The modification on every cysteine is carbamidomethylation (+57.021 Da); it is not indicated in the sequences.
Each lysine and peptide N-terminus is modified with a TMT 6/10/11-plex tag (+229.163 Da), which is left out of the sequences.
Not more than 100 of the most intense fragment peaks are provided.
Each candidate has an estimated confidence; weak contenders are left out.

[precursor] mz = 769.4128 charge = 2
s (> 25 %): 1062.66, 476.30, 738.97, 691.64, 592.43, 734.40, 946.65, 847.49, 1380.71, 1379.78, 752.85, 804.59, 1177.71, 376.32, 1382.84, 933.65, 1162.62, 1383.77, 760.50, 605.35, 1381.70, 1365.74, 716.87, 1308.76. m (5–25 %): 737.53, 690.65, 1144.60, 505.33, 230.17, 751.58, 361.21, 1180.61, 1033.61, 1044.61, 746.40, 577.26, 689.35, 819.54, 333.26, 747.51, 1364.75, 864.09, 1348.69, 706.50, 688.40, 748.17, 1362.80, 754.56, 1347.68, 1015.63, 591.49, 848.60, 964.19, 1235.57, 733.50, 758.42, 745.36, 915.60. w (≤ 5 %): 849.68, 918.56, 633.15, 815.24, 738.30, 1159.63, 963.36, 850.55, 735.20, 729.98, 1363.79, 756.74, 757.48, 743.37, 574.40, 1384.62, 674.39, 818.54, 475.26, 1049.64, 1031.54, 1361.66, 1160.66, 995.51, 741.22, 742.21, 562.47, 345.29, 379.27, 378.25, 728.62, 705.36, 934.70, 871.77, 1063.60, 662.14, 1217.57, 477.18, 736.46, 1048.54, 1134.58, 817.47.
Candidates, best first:
- MDEEIVSEK (confidence 99%)
Modifications: only the fixed ones; Intensity explained: 55%; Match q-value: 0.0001
Labelled peaks:
376.32  y_1+ +K
505.33  y_2+ +E
592.43  y_3+ +S
691.64  y_4+ +V
804.59  y_5+ +I
933.65  y_6+ +E
1062.66  y_7+ +E
1177.71  y_8+ +D
361.21  b_1+ +M
476.30  b_2+ +D
605.35  b_3+ +E
734.40  b_4+ +E
847.49  b_5+ +I
946.65  b_6+ +V
1033.61  b_7+ +S
1162.62  b_8+ +E
574.40  y_3-H2O+
674.39  y_4-NH3+
915.60  y_6-H2O+
1044.61  y_7-H2O+
1159.63  y_8-H2O+
1015.63  b_7-H2O+
1144.60  b_8-H2O+
333.26  a_1+
577.26  a_3+
918.56  a_6+
760.50  parent-H2O++
477.18  b_2+ 13C
735.20  b_4+ 13C
848.60  b_5+ 13C
934.70  y_6+ 13C
1063.60  y_7+ 13C

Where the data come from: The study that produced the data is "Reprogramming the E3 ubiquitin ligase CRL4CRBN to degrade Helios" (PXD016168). Sampled organism(s): Homo sapiens. Recorded for this sample: run type: fraction series; strain: Jurkat; material: cells; health: T-cell acute lymphoblastic leukemia cell line; time: 4 hours; tmt channels: vehicle (DMSO) x3, ALV1 1 µM, ALV2 1 µM; fraction: 14. The peptides come from proteins digested with trypsin. Instrument: Orbitrap Fusion Lumos, CID. Expect fragment mass errors of up to 0.5 m/z.